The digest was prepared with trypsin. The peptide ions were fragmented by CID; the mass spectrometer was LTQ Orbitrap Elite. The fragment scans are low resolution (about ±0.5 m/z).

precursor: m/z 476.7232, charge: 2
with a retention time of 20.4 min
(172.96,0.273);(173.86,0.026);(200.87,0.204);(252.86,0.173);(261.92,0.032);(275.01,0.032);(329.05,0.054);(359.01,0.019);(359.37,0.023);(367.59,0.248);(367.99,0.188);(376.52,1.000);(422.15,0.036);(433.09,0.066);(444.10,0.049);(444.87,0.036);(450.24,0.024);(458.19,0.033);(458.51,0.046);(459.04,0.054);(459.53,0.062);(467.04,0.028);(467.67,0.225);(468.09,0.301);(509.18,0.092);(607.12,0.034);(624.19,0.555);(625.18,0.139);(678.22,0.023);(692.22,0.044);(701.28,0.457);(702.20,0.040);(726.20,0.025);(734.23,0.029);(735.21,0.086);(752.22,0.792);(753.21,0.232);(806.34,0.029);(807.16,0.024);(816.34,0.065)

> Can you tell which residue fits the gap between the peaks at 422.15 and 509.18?
Observed difference: 87.03. Matching residue: serine (S). Residue mass: 87.03.

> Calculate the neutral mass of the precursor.
A neutral mass of 951.432 Da follows from (m/z − 1.00728) × 2.

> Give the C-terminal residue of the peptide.
Lysine (K)

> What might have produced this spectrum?
SLQDSM[Oxidation]QK
Assignment confidence: near certain
Competing matches: -

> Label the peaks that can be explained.
a2 (172.96); b2 (200.87); y2 (275.01); b3 (329.05); y6-H2O^2 (367.59); y6^2 (376.52); y3 (422.15); y7^2 (433.09); b4 (444.10); p-H2O^2 (468.09); y4 (509.18); y5-NH3 (607.12); y5 (624.19); y5 iso1 (625.18); b6 (678.22); y6-H2O (734.23); y6-NH3 (735.21); y6 (752.22); y6 iso1 (753.21); b7 (806.34)

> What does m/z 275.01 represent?
The m/z 275.01 peak is y2, meaning the last 2 residues (QK), charge 1+.

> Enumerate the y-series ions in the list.
y2, y3, y4, y5, y6 and y7.

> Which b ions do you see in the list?
b2, b3, b4, b6 and b7.